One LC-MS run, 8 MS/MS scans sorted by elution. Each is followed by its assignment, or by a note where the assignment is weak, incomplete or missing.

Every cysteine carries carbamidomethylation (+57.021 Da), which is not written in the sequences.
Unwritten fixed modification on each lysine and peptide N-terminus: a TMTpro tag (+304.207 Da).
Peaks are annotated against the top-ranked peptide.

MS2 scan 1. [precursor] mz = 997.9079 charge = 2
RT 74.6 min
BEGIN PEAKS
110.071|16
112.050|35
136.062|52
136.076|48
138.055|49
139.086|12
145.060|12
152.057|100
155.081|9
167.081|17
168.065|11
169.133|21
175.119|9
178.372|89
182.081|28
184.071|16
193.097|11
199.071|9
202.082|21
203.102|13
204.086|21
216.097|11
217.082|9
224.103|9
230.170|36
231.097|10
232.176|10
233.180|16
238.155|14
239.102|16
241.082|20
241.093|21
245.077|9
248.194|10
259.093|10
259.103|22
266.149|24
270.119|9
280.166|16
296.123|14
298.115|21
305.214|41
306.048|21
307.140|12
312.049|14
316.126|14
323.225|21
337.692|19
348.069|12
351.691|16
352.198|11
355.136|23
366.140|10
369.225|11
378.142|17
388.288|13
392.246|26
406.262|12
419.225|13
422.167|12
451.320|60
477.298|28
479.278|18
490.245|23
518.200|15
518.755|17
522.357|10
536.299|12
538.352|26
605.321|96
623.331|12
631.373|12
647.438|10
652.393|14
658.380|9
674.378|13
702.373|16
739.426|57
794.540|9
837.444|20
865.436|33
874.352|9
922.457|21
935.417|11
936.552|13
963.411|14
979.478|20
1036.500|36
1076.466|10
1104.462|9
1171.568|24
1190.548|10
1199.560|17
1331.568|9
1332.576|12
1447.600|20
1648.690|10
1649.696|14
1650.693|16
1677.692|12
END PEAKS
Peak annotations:
182.081: y1
239.102: y2
296.123: y3
392.246: b1
479.278: b2
536.299: b3
963.411: b6
422.167: y5-H2O
605.321: b4-H3PO4
702.373: b5-H3PO4
865.436: b6-H3PO4
922.457: b7-H3PO4
979.478: b8-H3PO4
1036.500: b9-H3PO4
1199.560: b10-H3PO4
935.417: a6
184.071: int GSG-H2O
202.082: int GSG
259.103: int GSGG
136.076: immonium Y
305.214: whole tag
Peptide candidates:
1) SSGS[Phospho]PYGGGYGSGGGSGGY: 90%
Mods: phosphorylation on S4 | Elemental formula: C75[13C]7H117N20[15N]2O34P | Mass error: -0.2 ppm | Measured neutral mass: 1993.801 Da | Termini: one end was not made by the enzyme | Order not fixed by the main ion series: S4-Y6, G7-S16

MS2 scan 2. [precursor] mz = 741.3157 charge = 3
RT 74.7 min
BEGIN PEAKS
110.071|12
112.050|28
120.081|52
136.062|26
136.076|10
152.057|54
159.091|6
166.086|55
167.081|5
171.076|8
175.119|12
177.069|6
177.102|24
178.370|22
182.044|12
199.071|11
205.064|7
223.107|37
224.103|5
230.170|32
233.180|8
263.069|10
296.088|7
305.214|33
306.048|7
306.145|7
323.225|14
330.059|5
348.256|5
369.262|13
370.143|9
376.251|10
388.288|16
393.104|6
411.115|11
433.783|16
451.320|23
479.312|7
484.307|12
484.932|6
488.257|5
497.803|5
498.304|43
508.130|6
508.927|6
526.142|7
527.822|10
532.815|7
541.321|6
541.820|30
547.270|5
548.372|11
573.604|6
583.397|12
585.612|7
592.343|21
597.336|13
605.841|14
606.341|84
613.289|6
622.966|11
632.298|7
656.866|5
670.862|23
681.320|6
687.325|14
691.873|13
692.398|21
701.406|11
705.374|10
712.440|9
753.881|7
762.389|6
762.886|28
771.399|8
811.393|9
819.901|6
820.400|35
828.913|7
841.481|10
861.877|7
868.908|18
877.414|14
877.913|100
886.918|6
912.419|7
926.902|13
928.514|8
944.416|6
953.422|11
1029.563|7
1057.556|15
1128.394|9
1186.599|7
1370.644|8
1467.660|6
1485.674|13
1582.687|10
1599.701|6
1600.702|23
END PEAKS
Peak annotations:
166.086: y1
223.107: y2
370.143: y3
369.262: b1 2+
433.783: b2 2+
498.304: b3 2+
541.820: b4 2+
606.341: b5 2+
670.862: b6 2+
926.902: b10 2+
306.145: y3-CH4SO
532.815: b4-H2O 2+
597.336: b5-H2O 2+
705.374: b7-H3PO4 2+
762.886: b8-H3PO4 2+
820.400: b9-H3PO4 2+
877.913: b10-H3PO4 2+
120.081: immonium F
305.214: whole tag
Peptide candidates:
1) KEESEES[Phospho]DDDM[Oxidation]GF: 98%
Mods: phosphorylation on S7 and oxidation on M11 | Elemental formula: C76[13C]14H139N16[15N]4O40PS | Mass error: -0.6 ppm | Measured neutral mass: 2220.925 Da | Termini: one end was not made by the enzyme | Order not fixed by the main ion series: S7-D10

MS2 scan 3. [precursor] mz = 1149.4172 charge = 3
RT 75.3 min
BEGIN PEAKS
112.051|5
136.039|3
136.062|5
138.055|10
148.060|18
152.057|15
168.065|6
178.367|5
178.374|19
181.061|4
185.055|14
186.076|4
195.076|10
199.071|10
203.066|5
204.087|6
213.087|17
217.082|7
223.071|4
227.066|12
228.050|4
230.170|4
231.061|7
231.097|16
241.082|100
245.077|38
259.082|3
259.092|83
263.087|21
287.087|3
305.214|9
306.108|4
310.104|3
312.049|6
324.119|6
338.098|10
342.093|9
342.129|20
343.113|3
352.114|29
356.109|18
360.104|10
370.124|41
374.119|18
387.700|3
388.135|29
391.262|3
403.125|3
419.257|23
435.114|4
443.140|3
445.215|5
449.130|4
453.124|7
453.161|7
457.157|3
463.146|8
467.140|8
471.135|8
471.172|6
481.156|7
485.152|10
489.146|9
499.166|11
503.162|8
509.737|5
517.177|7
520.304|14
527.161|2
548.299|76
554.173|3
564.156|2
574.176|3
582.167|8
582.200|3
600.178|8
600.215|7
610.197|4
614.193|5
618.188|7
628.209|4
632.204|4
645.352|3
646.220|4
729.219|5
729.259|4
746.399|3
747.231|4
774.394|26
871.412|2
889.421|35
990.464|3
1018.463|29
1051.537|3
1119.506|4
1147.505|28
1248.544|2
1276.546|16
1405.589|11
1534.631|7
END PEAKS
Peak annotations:
148.060: y1
263.087: y2
419.257: b1
548.299: b2
645.352: b3
774.394: b4
889.421: b5
1018.463: b6
1147.505: b7
1276.546: b8
1405.589: b9
1534.631: b10
245.077: y2-H2O
374.119: y3-H2O
503.162: y4-H2O
632.204: y5-H2O
871.412: b5-H2O
391.262: a1
520.304: a2
746.399: a4
990.464: a6
1119.506: a7
1248.544: a8
324.119: int PED-H2O
342.093: int EDD-H2O
342.129: int PED
360.104: int EDD
370.124: int EEE-H2O
388.135: int EEE
471.172: int EPED
489.146: int EEDD
517.177: int EEEE
600.215: int PEDEE
729.259: int PEDEEE
305.214: whole tag
Peptide candidates:
1) NEPEDEEEEEEEEEEEDDEEEEEDE: 99%
Mods: only the fixed ones | Elemental formula: C128[13C]7H193N27[15N]2O76 | Mass error: -0.2 ppm | Measured neutral mass: 3445.230 Da | Termini: one end was not made by the enzyme | Order not fixed by the main ion series: E11-E23

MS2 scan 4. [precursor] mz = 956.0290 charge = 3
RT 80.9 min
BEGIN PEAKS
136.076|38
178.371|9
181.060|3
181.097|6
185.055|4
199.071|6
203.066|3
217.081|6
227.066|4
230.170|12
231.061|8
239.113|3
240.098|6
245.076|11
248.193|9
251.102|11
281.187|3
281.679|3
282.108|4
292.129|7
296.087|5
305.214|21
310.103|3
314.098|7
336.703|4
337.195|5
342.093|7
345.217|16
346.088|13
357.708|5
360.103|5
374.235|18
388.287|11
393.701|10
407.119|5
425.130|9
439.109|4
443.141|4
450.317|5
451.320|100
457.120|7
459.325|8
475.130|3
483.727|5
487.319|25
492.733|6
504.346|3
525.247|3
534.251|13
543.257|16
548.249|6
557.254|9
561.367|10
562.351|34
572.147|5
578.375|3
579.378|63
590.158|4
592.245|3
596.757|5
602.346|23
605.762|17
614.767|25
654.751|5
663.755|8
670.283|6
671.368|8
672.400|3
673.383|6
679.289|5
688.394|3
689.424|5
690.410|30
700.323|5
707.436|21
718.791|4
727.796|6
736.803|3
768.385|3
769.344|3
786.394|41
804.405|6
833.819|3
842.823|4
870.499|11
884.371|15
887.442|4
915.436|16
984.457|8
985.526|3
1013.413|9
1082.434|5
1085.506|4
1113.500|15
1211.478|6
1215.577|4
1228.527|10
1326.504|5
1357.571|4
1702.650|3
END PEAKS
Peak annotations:
451.320: y1
579.378: y2
707.436: y3
870.499: y4
985.526: y5
1215.577: y7
700.323: b3
561.367: y2-H2O
562.351: y2-NH3
281.679: y2-NH3 2+
689.424: y3-H2O
690.410: y3-NH3
487.319: b2-H3PO4
602.346: b3-H3PO4
769.344: b4-H3PO4
884.371: b5-H3PO4
1013.413: b6-H3PO4
342.093: int DED-H2O
346.088: int DDD
360.103: int DED
475.130: int DEDD
136.076: immonium Y
305.214: whole tag
Peptide candidates:
1) S[Phospho]LDS[Phospho]DES[Phospho]EDEDDDYQQK: 98%
Mods: phosphorylation on S1, phosphorylation on S4 and phosphorylation on S7 | Elemental formula: C95[13C]14H169N22[15N]4O57P3 | Mass error: -1.3 ppm | Measured neutral mass: 2865.065 Da | Order not fixed by the main ion series: S1-D3, S4-E10

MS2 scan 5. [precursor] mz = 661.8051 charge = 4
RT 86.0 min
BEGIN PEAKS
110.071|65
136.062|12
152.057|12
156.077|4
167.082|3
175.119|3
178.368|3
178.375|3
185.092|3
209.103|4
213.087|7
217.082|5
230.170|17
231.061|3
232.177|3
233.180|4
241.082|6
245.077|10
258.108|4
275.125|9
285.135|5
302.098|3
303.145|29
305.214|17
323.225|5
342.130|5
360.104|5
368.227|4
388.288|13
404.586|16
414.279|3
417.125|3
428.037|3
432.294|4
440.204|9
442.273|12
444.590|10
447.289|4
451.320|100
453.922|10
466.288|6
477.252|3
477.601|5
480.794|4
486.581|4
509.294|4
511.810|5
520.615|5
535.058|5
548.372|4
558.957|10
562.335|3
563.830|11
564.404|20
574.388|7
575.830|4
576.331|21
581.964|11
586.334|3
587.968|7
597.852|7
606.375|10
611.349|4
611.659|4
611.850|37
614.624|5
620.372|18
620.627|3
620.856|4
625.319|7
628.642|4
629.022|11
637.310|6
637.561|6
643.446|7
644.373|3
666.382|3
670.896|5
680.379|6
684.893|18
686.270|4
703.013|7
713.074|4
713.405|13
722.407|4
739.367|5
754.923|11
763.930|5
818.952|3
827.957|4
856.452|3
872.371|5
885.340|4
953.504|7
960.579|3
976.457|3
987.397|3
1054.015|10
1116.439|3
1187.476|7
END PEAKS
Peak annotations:
303.145: y2
440.204: y3
686.270: y5
872.371: y7
987.397: y8
1116.439: y9
1187.476: y10
625.319: b5 2+
486.581: b7 3+
620.627: b11 3+
285.135: y2-H2O
447.289: b3-H3PO4 2+
511.810: b4-H3PO4 2+
576.331: b5-H3PO4 2+
611.850: b6-H3PO4 2+
680.379: b7-H3PO4 2+
1054.015: b14-H3PO4 2+
637.310: precursor-H3PO4 4+
110.071: immonium H
305.214: whole tag
637.561: precursor-H3PO4 4+ 13C
Peptide candidates:
1) S[Phospho]KSEEAHAEDSVMDHHF: 60%
2) SKS[Phospho]EEAHAEDSVMDHHF: 40%
The peaks do not settle the modification site.
Measured neutral mass: 2643.191 Da

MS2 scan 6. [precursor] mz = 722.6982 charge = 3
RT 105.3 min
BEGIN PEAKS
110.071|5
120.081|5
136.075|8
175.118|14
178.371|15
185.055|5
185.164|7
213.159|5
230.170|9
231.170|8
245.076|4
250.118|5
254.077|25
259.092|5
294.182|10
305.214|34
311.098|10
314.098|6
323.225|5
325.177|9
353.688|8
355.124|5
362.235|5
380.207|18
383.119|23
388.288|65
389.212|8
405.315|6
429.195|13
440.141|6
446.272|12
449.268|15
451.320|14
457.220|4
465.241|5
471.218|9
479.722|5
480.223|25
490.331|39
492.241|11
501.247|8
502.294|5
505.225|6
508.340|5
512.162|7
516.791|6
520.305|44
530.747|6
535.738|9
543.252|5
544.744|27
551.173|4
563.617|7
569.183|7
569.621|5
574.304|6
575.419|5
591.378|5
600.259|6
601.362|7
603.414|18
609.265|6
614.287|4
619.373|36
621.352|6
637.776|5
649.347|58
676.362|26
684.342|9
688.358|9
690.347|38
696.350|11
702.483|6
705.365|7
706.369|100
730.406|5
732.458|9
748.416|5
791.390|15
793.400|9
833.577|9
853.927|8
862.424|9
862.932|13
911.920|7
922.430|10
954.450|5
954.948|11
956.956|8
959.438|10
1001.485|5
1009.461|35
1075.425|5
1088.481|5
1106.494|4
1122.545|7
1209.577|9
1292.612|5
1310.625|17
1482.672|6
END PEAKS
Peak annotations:
231.170: y2
833.577: y5
362.235: b1
449.268: b2
520.305: b3
649.347: b4
706.369: b5
793.400: b6
1075.425: b8
911.920: b12 2+
213.159: y2-H2O
502.294: b3-H2O
688.358: b5-H2O
862.424: b7-H3PO4
1106.494: b9-H3PO4
862.932: b12-H3PO4 2+
621.352: a4
601.362: int EGK-H2O
603.414: int GKL
619.373: int EGK
702.483: int GKLV
732.458: int EGKL
748.416: int EEGK
305.214: whole tag
Peptide candidates:
1) GSAEGSS[Phospho]DEEGKLVI: 95%
Mods: phosphorylation on S7 | Elemental formula: C76[13C]14H151N18[15N]4O36P | Mass error: -1.0 ppm | Measured neutral mass: 2165.073 Da | Termini: one end was not made by the enzyme | Order not fixed by the main ion series: S7-D8, G11-K12, V14-I15

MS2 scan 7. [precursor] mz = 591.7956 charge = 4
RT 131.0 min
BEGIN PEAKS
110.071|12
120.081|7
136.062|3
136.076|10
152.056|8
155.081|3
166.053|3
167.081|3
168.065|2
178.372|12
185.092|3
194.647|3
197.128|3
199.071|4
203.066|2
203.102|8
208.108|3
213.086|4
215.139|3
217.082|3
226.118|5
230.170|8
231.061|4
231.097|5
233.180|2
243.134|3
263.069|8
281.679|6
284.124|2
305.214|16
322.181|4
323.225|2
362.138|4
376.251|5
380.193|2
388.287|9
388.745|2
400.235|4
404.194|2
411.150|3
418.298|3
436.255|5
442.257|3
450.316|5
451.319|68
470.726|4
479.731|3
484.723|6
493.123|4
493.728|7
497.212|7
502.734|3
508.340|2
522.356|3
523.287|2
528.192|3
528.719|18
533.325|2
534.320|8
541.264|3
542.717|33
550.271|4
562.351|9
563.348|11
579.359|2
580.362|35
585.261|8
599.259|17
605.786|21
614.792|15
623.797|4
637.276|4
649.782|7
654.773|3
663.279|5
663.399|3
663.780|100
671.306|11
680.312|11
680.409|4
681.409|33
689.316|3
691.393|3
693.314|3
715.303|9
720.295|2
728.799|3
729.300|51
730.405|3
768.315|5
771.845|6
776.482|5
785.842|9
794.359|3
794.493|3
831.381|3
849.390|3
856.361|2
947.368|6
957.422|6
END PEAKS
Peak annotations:
451.319: y1
580.362: y2
681.409: y3
794.493: y4
436.255: b1
523.287: b2
947.368: b5
542.717: b6 2+
599.259: b7 2+
663.780: b8 2+
729.300: b9 2+
785.842: b10 2+
957.422: b13 2+
562.351: y2-H2O
281.679: y2-H2O 2+
663.399: y3-H2O
776.482: y4-H2O
388.745: y4-H2O 2+
849.390: b5-H3PO4
493.728: b6-H3PO4 2+
550.271: b7-H3PO4 2+
614.792: b8-H3PO4 2+
654.773: b8-H2O 2+
680.312: b9-H3PO4 2+
720.295: b9-H2O 2+
197.128: int LT-H2O
203.102: int TE-CO
213.086: int TE-H2O
215.139: int LT
231.097: int TE
243.134: int IE
380.193: int HIE
637.276: int PCHIE
768.315: int PCHIEM
110.071: immonium H
305.214: whole tag
Peptide candidates:
1) MSS[Phospho]PCHIEMILTEK: 98%
Mods: phosphorylation on S3 | Elemental formula: C86[13C]14H169N20[15N]4O32PS3 | Mass error: -2.2 ppm | Measured neutral mass: 2363.153 Da | Termini: one end was not made by the enzyme | Order not fixed by the main ion series: S3-C5

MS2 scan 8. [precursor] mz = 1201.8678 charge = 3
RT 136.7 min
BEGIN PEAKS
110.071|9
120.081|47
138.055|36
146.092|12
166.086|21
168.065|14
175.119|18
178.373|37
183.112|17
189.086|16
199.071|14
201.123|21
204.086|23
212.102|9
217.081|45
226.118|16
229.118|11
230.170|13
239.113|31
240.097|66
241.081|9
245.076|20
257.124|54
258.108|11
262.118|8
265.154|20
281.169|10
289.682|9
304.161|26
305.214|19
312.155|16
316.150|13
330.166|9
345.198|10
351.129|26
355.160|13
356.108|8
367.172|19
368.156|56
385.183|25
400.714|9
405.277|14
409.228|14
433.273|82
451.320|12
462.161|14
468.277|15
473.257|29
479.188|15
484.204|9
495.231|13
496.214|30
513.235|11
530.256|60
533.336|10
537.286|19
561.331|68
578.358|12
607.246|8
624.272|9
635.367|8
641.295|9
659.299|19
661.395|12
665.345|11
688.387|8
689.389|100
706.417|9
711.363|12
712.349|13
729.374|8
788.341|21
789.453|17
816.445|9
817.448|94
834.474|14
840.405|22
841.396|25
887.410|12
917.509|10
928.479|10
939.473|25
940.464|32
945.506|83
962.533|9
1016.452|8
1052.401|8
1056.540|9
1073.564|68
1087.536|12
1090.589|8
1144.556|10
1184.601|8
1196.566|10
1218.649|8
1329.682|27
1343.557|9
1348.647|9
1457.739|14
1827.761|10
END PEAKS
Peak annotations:
166.086: y1
265.154: y2
433.273: b1
561.331: b2
689.389: b3
817.448: b4
945.506: b5
1073.564: b6
1329.682: b8
1457.739: b9
928.479: b5-NH3
1056.540: b6-NH3
1184.601: b7-NH3
1196.566: b17-H3PO4 2+
405.277: a1
533.336: a2
661.395: a3
789.453: a4
917.509: a5
312.155: int ELS-H2O
316.150: int SEV
330.166: int ELS
385.183: int QQQ
110.071: immonium H
120.081: immonium F
305.214: whole tag
Peptide candidates:
1) QQQQQQQQQQQEQQHS[Phospho]SFEDELSEVF: 50%
2) QQQQQQQQQQQEQQHSS[Phospho]FEDELSEVF: 30%
3) QQQQQQQQQQQEQQHSSFEDELS[Phospho]EVF: 10%
The peaks do not settle the modification site.
Measured neutral mass: 3602.582 Da

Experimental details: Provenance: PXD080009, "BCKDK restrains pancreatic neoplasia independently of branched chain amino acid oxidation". Species: Mus musculus. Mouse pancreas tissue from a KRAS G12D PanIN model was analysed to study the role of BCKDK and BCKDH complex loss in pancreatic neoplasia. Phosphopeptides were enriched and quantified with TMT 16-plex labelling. The sample: material: pancreas tissue; extract: phosphopeptide enrichment (Fe-NTA). Protease: trypsin. Measured on Orbitrap Fusion Lumos (HCD).